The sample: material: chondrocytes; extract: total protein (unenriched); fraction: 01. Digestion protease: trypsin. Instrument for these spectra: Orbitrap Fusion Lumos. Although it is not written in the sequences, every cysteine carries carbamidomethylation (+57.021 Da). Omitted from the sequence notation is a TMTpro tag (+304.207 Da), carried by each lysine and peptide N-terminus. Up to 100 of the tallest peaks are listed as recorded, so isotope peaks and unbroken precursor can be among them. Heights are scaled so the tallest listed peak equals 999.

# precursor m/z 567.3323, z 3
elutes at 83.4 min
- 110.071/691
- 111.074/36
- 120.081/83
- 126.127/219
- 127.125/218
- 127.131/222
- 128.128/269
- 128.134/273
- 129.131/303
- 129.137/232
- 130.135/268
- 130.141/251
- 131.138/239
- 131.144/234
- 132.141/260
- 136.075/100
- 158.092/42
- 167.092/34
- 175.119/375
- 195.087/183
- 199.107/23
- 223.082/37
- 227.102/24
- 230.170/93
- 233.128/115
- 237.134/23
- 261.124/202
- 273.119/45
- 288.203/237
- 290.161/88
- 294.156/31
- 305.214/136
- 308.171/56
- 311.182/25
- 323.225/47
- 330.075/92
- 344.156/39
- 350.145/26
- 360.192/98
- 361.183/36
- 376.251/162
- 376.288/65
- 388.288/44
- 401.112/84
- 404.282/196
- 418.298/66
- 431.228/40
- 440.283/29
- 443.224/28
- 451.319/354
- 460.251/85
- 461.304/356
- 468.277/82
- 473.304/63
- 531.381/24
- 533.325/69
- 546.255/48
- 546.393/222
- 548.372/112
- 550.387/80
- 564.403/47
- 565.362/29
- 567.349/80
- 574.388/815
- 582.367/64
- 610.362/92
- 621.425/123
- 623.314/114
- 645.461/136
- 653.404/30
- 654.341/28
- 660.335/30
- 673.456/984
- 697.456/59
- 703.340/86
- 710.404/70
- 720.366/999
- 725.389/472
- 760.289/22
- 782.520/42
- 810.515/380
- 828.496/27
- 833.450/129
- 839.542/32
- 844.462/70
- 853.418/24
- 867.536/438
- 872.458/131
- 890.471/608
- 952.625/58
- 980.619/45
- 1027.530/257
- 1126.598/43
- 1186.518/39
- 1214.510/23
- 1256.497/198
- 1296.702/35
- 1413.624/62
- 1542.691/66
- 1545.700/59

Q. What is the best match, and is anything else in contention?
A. VGLVHGLPYVADR (0.99)

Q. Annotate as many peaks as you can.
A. 175.119 [y1] | 361.183 [y3] | 460.251 [y4] | 623.314 [y5] | 720.366 [y6] | 833.450 [y7] | 890.471 [y8] | 1027.530 [y9] | 1126.598 [y10] | 1296.702 [y12] | 404.282 [b1] | 461.304 [b2] | 574.388 [b3] | 673.456 [b4] | 810.515 [b5] | 867.536 [b6] | 980.619 [b7] | 158.092 [y1-NH3] | 273.119 [y2-NH3] | 344.156 [y3-NH3] | 443.224 [y4-NH3] | 703.340 [y6-NH3] | 872.458 [y8-H2O] | 376.288 [a1] | 546.393 [a3] | 645.461 [a4] | 782.520 [a5] | 839.542 [a6] | 952.625 [a7] | 167.092 [internal HG-CO] | 195.087 [internal HG] | 233.128 [internal PY-CO] | 237.134 [internal VH] | 261.124 [internal PY] | 294.156 [internal VHG] | 308.171 [internal HGL] | 360.192 [internal PYV] | 431.228 [internal GLPY] | 546.255 [internal PYVAD] | 110.071 [immonium H] | 136.075 [immonium Y] | 305.214 [cleaved tag] | 126.127 [reporter] | 127.125 [reporter] | 127.131 [reporter] | 128.128 [reporter] | 128.134 [reporter] | 129.131 [reporter] | 129.137 [reporter] | 130.135 [reporter] | 130.141 [reporter] | 131.138 [reporter] | 131.144 [reporter] | 132.141 [reporter] | 111.074 [immonium H M+1]
Another precursor seems to contribute: APHDFMFVK, 3+, precursor 567.32. Ions: 451.319 [y1] | 473.304 [b2] | 550.387 [y2] | 610.362 [b3] | 697.456 [y3] | 725.389 [b4] | 828.496 [y4]